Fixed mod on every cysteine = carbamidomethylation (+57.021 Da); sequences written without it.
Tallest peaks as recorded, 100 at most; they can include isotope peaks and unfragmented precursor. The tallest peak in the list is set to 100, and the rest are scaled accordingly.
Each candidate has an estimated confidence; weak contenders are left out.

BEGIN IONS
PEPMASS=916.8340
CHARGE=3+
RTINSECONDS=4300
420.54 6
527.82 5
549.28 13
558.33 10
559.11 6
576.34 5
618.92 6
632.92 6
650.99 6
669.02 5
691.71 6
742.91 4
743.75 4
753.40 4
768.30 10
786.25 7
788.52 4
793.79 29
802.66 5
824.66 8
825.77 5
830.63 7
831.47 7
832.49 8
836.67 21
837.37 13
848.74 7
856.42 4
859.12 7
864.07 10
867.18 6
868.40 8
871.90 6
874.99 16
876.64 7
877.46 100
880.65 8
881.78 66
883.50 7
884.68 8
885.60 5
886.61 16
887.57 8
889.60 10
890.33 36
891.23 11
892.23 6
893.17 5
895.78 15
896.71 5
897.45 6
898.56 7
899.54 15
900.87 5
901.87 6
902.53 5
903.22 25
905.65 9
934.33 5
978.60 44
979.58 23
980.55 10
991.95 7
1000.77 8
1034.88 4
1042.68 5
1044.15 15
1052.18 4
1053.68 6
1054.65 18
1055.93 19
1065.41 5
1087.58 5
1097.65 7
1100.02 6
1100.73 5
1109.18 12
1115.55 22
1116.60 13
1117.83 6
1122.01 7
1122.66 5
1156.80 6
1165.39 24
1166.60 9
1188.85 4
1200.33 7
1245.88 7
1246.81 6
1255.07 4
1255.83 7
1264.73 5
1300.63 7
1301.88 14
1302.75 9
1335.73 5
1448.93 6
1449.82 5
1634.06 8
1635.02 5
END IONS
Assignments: y7+ at 881.78; y8+ +P at 978.60; y9+ +H at 1115.55; y9++ at 558.33; y11+ +GK at 1300.63; b7+ at 883.50; b11+ at 1264.73; b12+ +A at 1335.73; b13+ +L at 1448.93; b15+ +GK at 1634.06; b21++ at 1165.39; b23++ +CL at 1301.88; y9-H2O+ at 1097.65; b16-H2O++ or b16-NH3++ at 877.46; b9+ or y19++ at 1054.65; y8+ isotope at 979.58; y9+ isotope at 1116.60; b13+ isotope at 1449.82; b15+ isotope at 1635.02
Proposed peptide: IEEIRLEGNPIALGKHPNSFICLK [99%]
Modified residues: only the fixed ones
Elemental formula: C123H202N34O35S
Mass error: +0.3 ppm
Matched intensity: 37%
Observed mass: 2747.480 Da
Residues the ladder does not order: I1-E7, G8-I11, G14-K15, N18-I21, C22-L23

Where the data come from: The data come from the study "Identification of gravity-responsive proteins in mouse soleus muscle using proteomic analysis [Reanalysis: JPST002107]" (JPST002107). The sample derives from Mus musculus. Conditions of this sample: strain: C57BL/6J; material: soleus muscle; treatment: hindlimb unloading. Proteins were cut into peptides with trypsin. The mass spectrometer used for acquisition was LTQ Orbitrap Elite. The fragment scans are low resolution (about ±0.5 m/z).